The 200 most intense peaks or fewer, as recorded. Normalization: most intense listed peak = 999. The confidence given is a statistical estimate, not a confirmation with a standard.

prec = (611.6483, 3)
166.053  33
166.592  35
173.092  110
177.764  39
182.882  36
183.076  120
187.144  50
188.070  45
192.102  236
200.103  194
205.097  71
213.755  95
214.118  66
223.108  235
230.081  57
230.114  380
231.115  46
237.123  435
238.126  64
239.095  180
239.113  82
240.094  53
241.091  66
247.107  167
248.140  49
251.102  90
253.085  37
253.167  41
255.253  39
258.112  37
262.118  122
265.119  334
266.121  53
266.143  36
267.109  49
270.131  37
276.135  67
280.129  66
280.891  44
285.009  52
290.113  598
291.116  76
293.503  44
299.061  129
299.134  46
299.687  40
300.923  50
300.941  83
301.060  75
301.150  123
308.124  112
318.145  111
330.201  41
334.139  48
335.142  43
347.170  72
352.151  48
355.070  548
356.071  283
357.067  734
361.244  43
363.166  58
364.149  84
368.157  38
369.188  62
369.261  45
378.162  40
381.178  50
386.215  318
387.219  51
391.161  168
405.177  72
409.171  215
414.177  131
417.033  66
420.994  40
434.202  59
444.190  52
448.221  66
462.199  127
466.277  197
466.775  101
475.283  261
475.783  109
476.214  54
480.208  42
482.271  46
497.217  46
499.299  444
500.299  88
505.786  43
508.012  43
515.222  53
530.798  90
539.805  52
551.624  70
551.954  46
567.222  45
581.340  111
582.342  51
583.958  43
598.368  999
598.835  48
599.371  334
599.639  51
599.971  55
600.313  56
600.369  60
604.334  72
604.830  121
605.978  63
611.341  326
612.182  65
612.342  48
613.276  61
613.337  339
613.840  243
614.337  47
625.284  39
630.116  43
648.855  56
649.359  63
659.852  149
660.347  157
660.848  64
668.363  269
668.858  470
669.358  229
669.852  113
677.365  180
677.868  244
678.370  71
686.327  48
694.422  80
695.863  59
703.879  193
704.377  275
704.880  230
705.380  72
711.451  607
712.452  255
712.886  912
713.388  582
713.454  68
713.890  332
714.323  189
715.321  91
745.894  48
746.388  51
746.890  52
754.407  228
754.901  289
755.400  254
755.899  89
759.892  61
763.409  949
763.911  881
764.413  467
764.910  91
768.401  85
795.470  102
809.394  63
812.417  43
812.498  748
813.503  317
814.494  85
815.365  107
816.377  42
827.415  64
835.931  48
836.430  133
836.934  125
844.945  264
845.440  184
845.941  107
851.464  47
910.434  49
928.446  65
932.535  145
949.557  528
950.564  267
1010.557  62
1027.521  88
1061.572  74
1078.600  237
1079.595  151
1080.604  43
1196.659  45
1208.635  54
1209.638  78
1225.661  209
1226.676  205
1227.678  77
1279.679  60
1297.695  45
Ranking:
#1 GSYTAQFEHTIVLRPN [0.99]
Theoretical neutral mass: 1831.9217 Da
Precursor error: +0.7 ppm
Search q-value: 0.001
Neutral mass: 1831.923 Da
Cleavage: one end was not made by the enzyme
Residues the ladder does not order: G1-S2, P15-N16
Fragment assignments: 230.114 -> y2, 386.215 -> y3, 499.299 -> y4, 598.368 -> y5, 299.687 -> y5^2+, 711.451 -> y6, 812.498 -> y7, 949.557 -> y8, 475.283 -> y8^2+, 1078.600 -> y9, 539.805 -> y9^2+, 1225.661 -> y10, 613.337 -> y10^2+, 677.365 -> y11^2+, 712.886 -> y12^2+, 763.409 -> y13^2+, 844.945 -> y14^2+, 308.124 -> b3, 409.171 -> b4, 480.208 -> b5, 369.188 -> y3-NH3, 482.271 -> y4-NH3, 581.340 -> y5-NH3, 694.422 -> y6-NH3, 795.470 -> y7-NH3, 932.535 -> y8-NH3, 466.277 -> y8-H2O^2+, 1061.572 -> y9-NH3, 530.798 -> y9-H2O^2+, 1208.635 -> y10-NH3, 604.334 -> y10-H2O^2+, 604.830 -> y10-NH3^2+, 668.363 -> y11-H2O^2+, 668.858 -> y11-NH3^2+, 703.879 -> y12-H2O^2+, 704.377 -> y12-NH3^2+, 754.407 -> y13-H2O^2+, 754.901 -> y13-NH3^2+, 835.931 -> y14-H2O^2+, 836.430 -> y14-NH3^2+, 290.113 -> b3-H2O, 391.161 -> b4-H2O, 462.199 -> b5-H2O, 280.129 -> a3, 381.178 -> a4, 605.978 -> precursor-NH3^3+, 173.092 -> int TA, 200.103 -> int AQ, 223.108 -> int SY-CO, 237.123 -> int YT-CO, 239.113 -> int HT, 247.107 -> int YT-H2O, 248.140 -> int QF-CO, 251.102 -> int SY, 265.119 -> int YT, 267.109 -> int EH, 276.135 -> int QF, 301.150 -> int TAQ, 334.139 -> int SYT-H2O, 347.170 -> int AQF, 352.151 -> int SYT, 368.157 -> int EHT, 369.261 -> int VLR, 405.177 -> int QFE, 414.177 -> int FEH, 448.221 -> int TAQF, 476.214 -> int AQFE, 515.222 -> int FEHT, 231.115 -> y2 13C, 238.126 -> int YT-CO 13C, 266.121 -> int YT 13C, 291.116 -> b3-H2O 13C, 387.219 -> y3 13C, 466.775 -> y8-H2O^2+ 13C, 475.783 -> y8^2+ 13C, 500.299 -> y4 13C, 582.342 -> y5-NH3 13C, 599.371 -> y5 13C, 613.840 -> y10^2+ 13C, 614.337 -> y10^2+ 13C2, 669.358 -> y11-NH3^2+ 13C, 677.868 -> y11^2+ 13C, 678.370 -> y11^2+ 13C2, 704.880 -> y12-NH3^2+ 13C, 705.380 -> y12-NH3^2+ 13C2, 712.452 -> y6 13C, 713.388 -> y12^2+ 13C, 713.454 -> y6 13C2, 713.890 -> y12^2+ 13C2, 755.400 -> y13-NH3^2+ 13C, 755.899 -> y13-NH3^2+ 13C2, 763.911 -> y13^2+ 13C, 764.413 -> y13^2+ 13C2, 764.910 -> y13^2+ 13C3, 813.503 -> y7 13C, 836.934 -> y14-NH3^2+ 13C, 845.440 -> y14^2+ 13C, 845.941 -> y14^2+ 13C2, 950.564 -> y8 13C, 1079.595 -> y9 13C, 1080.604 -> y9 13C2, 1209.638 -> y10-NH3 13C

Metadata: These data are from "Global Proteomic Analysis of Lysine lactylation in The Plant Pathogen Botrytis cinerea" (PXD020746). Mycelia grown in YEPD, lysed in urea buffer, TCA/acetone precipitated, trypsin digested, high-pH reverse-phase fractionated, anti-lactyllysine immunoaffinity enriched; nanoLC C18 reversed-phase, Q Exactive Orbitrap data-dependent MS/MS. Sample conditions: organism: Botrytis cinerea; strain: B05.10; material: mycelium; genotype: wild type; medium: YEPD; extract: anti-lactyllysine enriched tryptic peptides. Proteins were proteolysed with trypsin. Measured on Q Exactive HF (HCD).